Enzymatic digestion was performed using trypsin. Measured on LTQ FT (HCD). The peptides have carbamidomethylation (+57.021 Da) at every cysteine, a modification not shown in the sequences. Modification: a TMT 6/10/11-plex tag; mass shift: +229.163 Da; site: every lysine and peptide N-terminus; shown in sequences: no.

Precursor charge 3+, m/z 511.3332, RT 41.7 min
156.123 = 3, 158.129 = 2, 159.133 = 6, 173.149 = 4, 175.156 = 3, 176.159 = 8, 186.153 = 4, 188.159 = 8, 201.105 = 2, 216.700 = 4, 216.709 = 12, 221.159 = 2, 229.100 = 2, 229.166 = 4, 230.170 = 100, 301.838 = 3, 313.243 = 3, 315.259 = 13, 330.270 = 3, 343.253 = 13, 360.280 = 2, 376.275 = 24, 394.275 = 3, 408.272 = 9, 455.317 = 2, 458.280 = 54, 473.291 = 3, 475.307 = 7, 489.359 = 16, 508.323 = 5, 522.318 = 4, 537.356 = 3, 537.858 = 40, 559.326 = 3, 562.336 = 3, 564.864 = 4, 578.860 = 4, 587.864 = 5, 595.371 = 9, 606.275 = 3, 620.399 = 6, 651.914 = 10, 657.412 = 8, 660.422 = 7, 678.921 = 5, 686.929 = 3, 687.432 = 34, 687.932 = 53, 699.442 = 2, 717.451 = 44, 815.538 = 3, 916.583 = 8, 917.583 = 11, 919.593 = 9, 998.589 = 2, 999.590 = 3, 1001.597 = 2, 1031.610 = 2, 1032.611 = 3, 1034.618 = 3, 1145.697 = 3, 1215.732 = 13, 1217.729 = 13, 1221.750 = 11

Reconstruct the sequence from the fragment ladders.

The precursor has m/z 511.3332 and charge 3+, which gives a neutral mass of 1530.978 Da.

Start at 19.018 (water plus a proton) and follow the y series from the C-terminus:
y1 376.275: +357.257 = K(+229.16)
y2 489.359: +113.084 = L/I
y3 620.399: +131.040 = M
y4 717.451: +97.052 = P
The whole peptide (MH+) lies 814.53 above the last y ion, matching a gap, left open

b ions read from the N-terminal end; the starting point is a proton (1.007):
b1 343.253: +342.246 = L/I with the terminal +229.16
b2 458.280: +115.027 = D
b3 815.538: +357.258 = K(+229.16)

This spectrum was matched to IDKPMLK, which has a computed mass of 1530.978 Da. Note that the steps do not separate L from I.

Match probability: 99%
Interpreted peaks: 230.170 [whole tag]; 315.259 [a1]; 343.253 [b1]; 376.275 [y1]; 408.272 [b3(2+)]; 458.280 [b2]; 489.359 [y2]; 522.318 [b5(2+)]; 537.858 [y5(2+)]; 578.860 [b6(2+)]; 595.371 [y6(2+)]; 620.399 [y3]; 699.442 [y4-H2O]; 717.451 [y4]; 815.538 [b3]